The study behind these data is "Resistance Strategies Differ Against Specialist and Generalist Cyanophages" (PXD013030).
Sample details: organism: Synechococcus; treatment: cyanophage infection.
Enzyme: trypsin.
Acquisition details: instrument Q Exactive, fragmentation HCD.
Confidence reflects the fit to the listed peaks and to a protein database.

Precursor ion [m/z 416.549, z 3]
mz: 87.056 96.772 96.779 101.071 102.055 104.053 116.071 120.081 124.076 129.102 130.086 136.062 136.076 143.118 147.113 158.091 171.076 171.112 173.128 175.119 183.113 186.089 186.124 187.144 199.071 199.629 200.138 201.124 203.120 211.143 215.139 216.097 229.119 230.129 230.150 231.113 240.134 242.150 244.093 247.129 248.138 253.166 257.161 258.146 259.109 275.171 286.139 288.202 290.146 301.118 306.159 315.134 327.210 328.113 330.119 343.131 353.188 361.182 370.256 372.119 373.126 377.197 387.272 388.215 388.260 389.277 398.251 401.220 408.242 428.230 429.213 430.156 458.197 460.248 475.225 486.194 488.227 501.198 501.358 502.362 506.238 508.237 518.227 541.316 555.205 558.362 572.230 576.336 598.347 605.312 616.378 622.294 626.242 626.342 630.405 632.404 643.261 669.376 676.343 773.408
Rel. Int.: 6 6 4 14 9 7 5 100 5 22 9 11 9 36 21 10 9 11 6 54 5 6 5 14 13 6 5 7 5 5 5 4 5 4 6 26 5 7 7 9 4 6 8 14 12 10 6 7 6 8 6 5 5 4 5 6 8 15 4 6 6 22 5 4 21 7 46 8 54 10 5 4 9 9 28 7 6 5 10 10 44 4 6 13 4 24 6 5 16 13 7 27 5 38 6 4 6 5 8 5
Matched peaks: 87.056 = imm(N), 104.053 = imm(M), 120.081 = imm(F), 143.118 = a1, 158.091 = y1-NH3, 171.112 = b1, 175.119 = y1, 199.629 = b3^2, 290.146 = y2, 327.210 = b2, 361.182 = y3, 370.256 = a3, 398.251 = b3, 458.197 = y4-NH3, 475.225 = y4, 598.347 = a5, 622.294 = y5, 626.342 = b5, 773.408 = b6
Candidates, best first:
  (+57.02)-LRAPMFNADR 0.75